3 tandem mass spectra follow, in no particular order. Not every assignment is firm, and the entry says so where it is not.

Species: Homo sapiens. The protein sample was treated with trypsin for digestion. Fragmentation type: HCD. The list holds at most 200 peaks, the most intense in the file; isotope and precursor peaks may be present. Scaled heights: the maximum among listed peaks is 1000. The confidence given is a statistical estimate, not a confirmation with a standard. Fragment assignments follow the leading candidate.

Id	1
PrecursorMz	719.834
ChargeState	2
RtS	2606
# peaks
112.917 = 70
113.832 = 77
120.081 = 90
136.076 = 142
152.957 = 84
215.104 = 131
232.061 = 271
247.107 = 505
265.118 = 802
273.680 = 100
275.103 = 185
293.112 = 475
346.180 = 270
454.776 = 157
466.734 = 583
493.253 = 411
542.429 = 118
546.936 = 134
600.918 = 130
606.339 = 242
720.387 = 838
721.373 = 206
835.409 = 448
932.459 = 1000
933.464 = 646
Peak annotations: 120.081 is imm F, 136.076 is imm Y, 215.104 is int(VD), 265.118 is a2+, 275.103 is b2-H2O+, 293.112 is b2+, 346.180 is y3+, 466.734 is y8++, 493.253 is y4+, 606.339 is y5+, 835.409 is y7+, 932.459 is y8+, 933.464 is y8+ iso1
Candidate: EYVDPNN[Deamidated]IFGNR
Confidence in the match: tentative
Other contenders: EYVDPN[Deamidated]NIFGNR (doubtful)
Neutral mass: 1437.653 Da

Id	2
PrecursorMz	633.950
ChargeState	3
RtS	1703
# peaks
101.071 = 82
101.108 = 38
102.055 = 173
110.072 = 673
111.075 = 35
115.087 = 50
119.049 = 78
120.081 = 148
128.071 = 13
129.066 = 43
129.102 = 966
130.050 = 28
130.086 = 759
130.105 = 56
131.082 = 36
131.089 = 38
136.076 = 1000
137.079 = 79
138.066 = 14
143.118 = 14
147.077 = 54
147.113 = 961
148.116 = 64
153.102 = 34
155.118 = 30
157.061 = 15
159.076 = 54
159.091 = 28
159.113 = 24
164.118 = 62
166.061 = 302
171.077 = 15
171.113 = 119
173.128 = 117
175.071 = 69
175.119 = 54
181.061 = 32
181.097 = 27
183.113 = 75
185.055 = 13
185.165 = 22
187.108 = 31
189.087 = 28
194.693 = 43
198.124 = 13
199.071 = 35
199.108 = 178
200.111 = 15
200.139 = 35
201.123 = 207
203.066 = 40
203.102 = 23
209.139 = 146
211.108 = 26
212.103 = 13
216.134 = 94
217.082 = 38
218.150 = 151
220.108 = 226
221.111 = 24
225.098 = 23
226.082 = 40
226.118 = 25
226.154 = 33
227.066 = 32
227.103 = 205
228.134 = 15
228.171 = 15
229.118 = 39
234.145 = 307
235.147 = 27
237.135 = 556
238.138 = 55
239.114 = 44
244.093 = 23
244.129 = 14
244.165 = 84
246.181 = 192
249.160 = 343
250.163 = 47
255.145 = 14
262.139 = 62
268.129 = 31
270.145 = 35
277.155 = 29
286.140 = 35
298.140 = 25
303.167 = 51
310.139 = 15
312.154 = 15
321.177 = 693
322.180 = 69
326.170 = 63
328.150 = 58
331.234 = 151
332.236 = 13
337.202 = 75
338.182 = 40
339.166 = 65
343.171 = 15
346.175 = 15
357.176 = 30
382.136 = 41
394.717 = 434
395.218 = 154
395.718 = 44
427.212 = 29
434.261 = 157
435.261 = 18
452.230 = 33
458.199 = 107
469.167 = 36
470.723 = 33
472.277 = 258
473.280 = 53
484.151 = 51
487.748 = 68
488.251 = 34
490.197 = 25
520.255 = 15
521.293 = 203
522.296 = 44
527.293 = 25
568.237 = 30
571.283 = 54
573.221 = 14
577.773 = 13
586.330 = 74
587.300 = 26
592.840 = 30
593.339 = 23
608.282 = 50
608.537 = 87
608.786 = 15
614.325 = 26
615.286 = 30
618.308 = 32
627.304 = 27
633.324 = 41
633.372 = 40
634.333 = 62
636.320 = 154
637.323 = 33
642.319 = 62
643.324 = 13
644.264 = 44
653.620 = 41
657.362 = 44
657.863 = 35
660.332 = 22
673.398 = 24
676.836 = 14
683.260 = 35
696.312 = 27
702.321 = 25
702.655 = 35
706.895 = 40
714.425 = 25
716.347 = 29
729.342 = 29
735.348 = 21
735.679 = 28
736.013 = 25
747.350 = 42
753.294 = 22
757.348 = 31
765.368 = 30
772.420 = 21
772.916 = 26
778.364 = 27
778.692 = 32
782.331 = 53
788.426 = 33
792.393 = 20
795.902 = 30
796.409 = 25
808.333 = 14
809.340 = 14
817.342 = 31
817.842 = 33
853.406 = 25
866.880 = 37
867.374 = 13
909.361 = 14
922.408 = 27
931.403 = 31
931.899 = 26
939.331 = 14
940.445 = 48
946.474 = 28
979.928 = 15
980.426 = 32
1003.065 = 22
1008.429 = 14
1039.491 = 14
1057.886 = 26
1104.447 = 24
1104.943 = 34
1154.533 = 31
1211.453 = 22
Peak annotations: 101.071 is imm Q, 101.108 is imm K, 102.055 is a1+, 129.102 is y1-H2O+, 130.050 is b1+, 130.086 is y1-NH3+, 130.105 is y1-H2O+ iso1, 131.089 is y1-NH3+ iso1, 147.113 is y1+, 148.116 is y1+ iso1, 189.087 is a2+, 199.071 is b2-H2O+, 216.134 is y2-H2O+, 217.082 is b2+, 234.145 is y2+, 235.147 is y2+ iso1, 303.167 is y3-H2O+, 321.177 is y3+, 322.180 is y3+ iso1, 434.261 is y4+, 435.261 is y4+ iso1, 521.293 is y5+, 522.296 is y5+ iso1, 618.308 is y6-H2O+, 636.320 is y6+, 637.323 is y6+ iso1, 778.364 is y14++
Candidate: [Acetyl]-SSQEIETSSC[Carbamidomethyl]LDSLSSK
Confidence in the match: fairly confident
Other contenders: none found
Modifications: acetylation on the N-terminus and carbamidomethylation on C10
Bond coverage: 9 of 16
Neutral mass: 1898.828 Da
Residues the ladder does not order: E4-L11

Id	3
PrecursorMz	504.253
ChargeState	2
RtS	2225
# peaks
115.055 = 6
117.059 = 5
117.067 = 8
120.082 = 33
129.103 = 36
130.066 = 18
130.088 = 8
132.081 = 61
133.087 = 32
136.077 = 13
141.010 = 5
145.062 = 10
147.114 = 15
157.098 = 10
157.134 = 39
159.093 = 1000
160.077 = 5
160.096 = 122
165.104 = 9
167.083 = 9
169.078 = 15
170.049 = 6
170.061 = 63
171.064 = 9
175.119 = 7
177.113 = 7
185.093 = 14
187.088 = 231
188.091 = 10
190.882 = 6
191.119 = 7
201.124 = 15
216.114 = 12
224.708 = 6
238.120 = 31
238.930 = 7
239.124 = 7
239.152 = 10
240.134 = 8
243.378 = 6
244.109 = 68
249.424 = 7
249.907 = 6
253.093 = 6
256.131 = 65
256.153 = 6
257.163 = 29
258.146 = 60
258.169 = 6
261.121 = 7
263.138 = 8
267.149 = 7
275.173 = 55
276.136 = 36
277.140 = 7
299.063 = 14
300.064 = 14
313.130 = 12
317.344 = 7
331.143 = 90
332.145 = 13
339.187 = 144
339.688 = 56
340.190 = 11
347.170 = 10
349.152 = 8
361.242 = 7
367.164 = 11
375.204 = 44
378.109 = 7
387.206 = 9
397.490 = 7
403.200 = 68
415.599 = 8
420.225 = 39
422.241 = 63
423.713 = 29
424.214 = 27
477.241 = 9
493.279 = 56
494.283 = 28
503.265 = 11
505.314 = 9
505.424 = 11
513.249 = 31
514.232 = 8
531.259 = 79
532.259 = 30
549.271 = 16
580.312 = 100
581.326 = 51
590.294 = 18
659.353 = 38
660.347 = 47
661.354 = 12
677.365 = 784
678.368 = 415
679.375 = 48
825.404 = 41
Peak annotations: 117.067 is a2+, 120.082 is imm F, 129.103 is y1-H2O+, 130.088 is y1-NH3+, 145.062 is b2+, 147.114 is y1+, 157.098 is int(PS-CO), 159.093 is imm W, 160.096 is imm W iso1, 167.083 is int(PS-H2O), 185.093 is int(PS), 216.114 is int(GW-CO), 238.120 is int(PSA-H2O), 239.124 is int(PSA-H2O) iso1, 244.109 is int(GW), 256.131 is int(PSA), 257.163 is y2-H2O+, 258.146 is y2-NH3+, 258.169 is y2-H2O+ iso1, 275.173 is y2+, 276.136 is int(FQ), 277.140 is int(FQ) iso1, 313.130 is b3-H2O+, 331.143 is b3+, 332.145 is b3+ iso1, 339.187 is y6++, 339.688 is y6++ iso1, 340.190 is y6++ iso2, 403.200 is int(PSAF), 422.241 is y3+, 423.713 is y7-NH3++, 424.214 is y7-NH3++ iso1, 493.279 is y4+, 494.283 is y4+ iso1, 531.259 is int(PSAFQ), 532.259 is int(PSAFQ) iso1, 580.312 is y5+, 659.353 is y6-H2O+, 677.365 is y6+, 678.368 is y6+ iso1, 679.375 is y6+ iso2
Candidate: SGWPSAFQK
Confidence in the match: confident
Other contenders: none found
Modifications: none
Bond coverage: 7 of 8
Neutral mass: 1006.491 Da
Residues the ladder does not order: S1-G2